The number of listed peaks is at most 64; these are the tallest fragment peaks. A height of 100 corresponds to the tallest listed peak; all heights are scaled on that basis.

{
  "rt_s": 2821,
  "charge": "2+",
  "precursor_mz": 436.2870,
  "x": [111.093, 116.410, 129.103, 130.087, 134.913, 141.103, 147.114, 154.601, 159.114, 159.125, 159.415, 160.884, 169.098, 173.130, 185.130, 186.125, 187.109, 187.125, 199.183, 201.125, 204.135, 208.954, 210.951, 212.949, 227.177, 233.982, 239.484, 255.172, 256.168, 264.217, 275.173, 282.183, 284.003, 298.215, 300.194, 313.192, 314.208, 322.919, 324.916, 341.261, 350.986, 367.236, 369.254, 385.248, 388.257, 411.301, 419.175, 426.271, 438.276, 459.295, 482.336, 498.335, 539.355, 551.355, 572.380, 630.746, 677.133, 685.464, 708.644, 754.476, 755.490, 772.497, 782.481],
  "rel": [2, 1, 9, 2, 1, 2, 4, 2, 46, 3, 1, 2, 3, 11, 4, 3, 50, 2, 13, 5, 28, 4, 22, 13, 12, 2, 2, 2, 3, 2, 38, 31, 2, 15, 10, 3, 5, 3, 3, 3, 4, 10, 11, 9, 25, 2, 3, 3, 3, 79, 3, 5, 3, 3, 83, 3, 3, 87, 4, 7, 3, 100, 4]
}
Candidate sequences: {"VSLLALAGK": "confident, 99%"}
PTMs: none
Calculated monoisotopic mass: 870.5539 Da
Intensity explained: 84%
Protein: Calponin-2 (CNN2, Q99439)
Species: Homo sapiens
Ions assigned: 129.103 y1-H2O, 130.087 y1-NH3, 147.114 y1, 159.114 a2, 169.098 b2-H2O, 173.130 int(SL-CO), 185.130 int(LA), 186.125 y2-H2O, 187.109 b2, 199.183 int(LL-CO), 201.125 int(SL), 204.135 y2, 227.177 int(LL), 256.168 int(ALA), 275.173 y3, 282.183 b3-H2O, 298.215 int(LLA), 300.194 b3, 314.208 int(SLL), 369.254 int(LALA), 385.248 int(SLLA), 388.257 y4, 411.301 int(LLAL), 459.295 y5, 572.380 y6, 685.464 y7, 772.497 y8

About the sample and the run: The sample was prepared from Homo sapiens. Dissociation method: HCD.